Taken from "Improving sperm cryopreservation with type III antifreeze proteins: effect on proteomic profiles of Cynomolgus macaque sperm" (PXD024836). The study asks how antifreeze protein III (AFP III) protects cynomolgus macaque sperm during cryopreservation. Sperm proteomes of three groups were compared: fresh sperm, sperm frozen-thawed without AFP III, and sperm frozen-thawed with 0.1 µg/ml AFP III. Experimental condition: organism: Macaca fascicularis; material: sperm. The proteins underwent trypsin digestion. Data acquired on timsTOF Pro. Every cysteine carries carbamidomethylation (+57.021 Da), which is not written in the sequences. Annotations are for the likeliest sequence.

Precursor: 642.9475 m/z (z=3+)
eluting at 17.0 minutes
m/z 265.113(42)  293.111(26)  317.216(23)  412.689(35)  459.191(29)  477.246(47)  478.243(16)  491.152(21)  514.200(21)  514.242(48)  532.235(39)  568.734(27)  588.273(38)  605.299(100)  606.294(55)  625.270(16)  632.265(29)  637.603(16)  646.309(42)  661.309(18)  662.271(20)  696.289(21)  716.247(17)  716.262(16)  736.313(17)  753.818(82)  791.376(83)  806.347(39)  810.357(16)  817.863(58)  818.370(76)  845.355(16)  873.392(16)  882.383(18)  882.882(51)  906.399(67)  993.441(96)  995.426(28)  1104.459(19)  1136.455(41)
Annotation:
317.216	y3 +LGK
477.246	y4 +C
605.299	y5 +Q
791.376	y6 +W
906.399	y7 +D
993.441	y8 +S
753.818	y12++
817.863	y13++ +K
882.383	y14++ +E
293.111	b2 +YE
646.309	b5 +KPQ
806.347	b6 +C
1136.455	b9 +QSD
568.734	b9++
588.273	y5-NH3
1104.459	y9-NH3
632.265	y10-H2O++
696.289	y11-H2O++
873.392	y14-H2O++
459.191	b7-NH3++
265.113	a2
491.152	int. CQSD
514.200	int. PQCQ
514.242	int. KPQC
716.262	int. PQCQSD
818.370	y13++ isotope
Proposed peptides:
  YEKPQCQSDWQCLGK - almost certain
Theoretical neutral mass: 1925.8400 Da
Bond coverage: 11 of 14
Precursor neutral mass: 1925.821 Da
Order not shown by the fragments: P4-Q5, L13-K15